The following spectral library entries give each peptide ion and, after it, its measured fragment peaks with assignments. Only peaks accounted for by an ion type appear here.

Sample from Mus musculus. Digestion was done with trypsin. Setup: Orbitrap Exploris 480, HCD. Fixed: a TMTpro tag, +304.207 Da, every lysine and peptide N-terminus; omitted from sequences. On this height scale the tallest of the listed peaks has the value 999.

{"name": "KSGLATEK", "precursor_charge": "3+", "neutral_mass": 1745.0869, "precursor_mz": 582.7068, "peak_list": [[305.216, 844, "cleaved tag"], [369.265, 297, "b1++"], [441.291, 249, "b3++"], [451.323, 814, "y1"], [497.834, 510, "b4++"], [533.353, 701, "b5++"], [580.367, 496, "y2"], [648.398, 196, "b7++"], [681.415, 999, "y3"], [737.521, 299, "b1"], [752.453, 970, "y4"], [865.539, 208, "y5"], [922.559, 273, "y6"], [994.661, 250, "b4"], [1009.596, 803, "y7"], [1065.699, 207, "b5"]]}
P(correct): 0.99

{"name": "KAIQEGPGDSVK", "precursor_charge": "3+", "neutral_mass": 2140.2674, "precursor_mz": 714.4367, "peak_list": [[270.111, 191, "int. PGD"], [305.216, 653, "cleaved tag"], [369.265, 167, "b1++"], [404.785, 194, "b2++"], [405.285, 195, "b2++ 13C"], [451.323, 999, "y1"], [461.325, 234, "b3++"], [525.355, 130, "b4++"], [550.392, 163, "y2"], [589.877, 272, "b5++"], [618.388, 244, "b6++"], [637.424, 432, "y3"], [737.523, 327, "b1"], [796.456, 204, "b10++"], [808.558, 248, "b2"], [893.652, 151, "a3"], [906.528, 197, "y6"], [963.549, 441, "y7"], [1049.707, 111, "b4"]]}
P(correct): 0.99

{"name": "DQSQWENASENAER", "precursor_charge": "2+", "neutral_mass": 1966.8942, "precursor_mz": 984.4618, "peak_list": [[158.093, 139, "y1-NH3"], [175.120, 854, "y1"], [305.216, 238, "cleaved tag"], [420.243, 864, "b1"], [472.217, 186, "y4-NH3"], [489.244, 543, "y4"], [520.309, 158, "a2"], [548.303, 271, "b2"], [618.288, 141, "y5"], [635.336, 169, "b3"], [705.319, 134, "y6"], [735.400, 121, "a4"], [763.396, 696, "b4"], [776.357, 251, "y7"], [873.375, 170, "y8-NH3"], [890.401, 626, "y8"], [949.473, 183, "b5"], [975.457, 162, "precursor-H2O++"], [975.949, 364, "precursor-NH3++"], [1019.447, 398, "y9"], [1078.520, 231, "b6"], [1192.566, 138, "b7"], [1205.528, 297, "y10"], [1333.588, 175, "y11"], [1420.612, 259, "y12"], [1531.654, 423, "y13-NH3"], [1548.677, 999, "y13"]]}
P(correct): 0.99